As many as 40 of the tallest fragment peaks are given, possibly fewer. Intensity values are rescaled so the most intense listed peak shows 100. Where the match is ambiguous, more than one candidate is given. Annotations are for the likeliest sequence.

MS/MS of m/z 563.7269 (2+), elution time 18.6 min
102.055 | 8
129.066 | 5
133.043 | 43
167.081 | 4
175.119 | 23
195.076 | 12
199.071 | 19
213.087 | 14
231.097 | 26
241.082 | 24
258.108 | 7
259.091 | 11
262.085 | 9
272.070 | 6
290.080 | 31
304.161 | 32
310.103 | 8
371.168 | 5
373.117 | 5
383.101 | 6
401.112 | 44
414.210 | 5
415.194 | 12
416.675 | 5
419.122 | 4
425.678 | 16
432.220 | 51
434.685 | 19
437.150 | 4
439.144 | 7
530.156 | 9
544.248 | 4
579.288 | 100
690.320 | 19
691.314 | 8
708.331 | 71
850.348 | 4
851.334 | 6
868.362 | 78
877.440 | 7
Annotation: y1 at 175.12; y2 at 304.16; y3 at 432.22; y4 at 579.29; y5 at 708.33; y6 at 868.36; y6(2+) at 434.69; b2 at 259.09; b3 at 419.12; y3-H2O at 414.21; y3-NH3 at 415.19; y5-H2O at 690.32; y6-H2O at 850.35; y6-NH3 at 851.33; y6-H2O(2+) at 425.68; b2-H2O at 241.08; b3-H2O at 401.11; b4-H2O at 530.16; a1 at 102.06; a2 at 231.10; int. QE at 258.11; int. EC(cam)-CO at 262.09; int. EC(cam)-H2O at 272.07; int. EC(cam) at 290.08; int. C(cam)EF at 437.15; imm(C(cam)) at 133.04
Proposed sequence: EEC(cam)EFQER (99%)
Mass error: -0.4 ppm
Matched intensity: 86%
Backbone bonds with an ion: 6 of 7
Stretches of unproven order: none

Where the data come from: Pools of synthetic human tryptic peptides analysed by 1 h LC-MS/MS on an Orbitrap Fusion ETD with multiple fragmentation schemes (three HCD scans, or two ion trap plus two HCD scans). Experimental condition: run type: standard. The method of fragmentation was HCD. Origin: chemical peptide synthesis.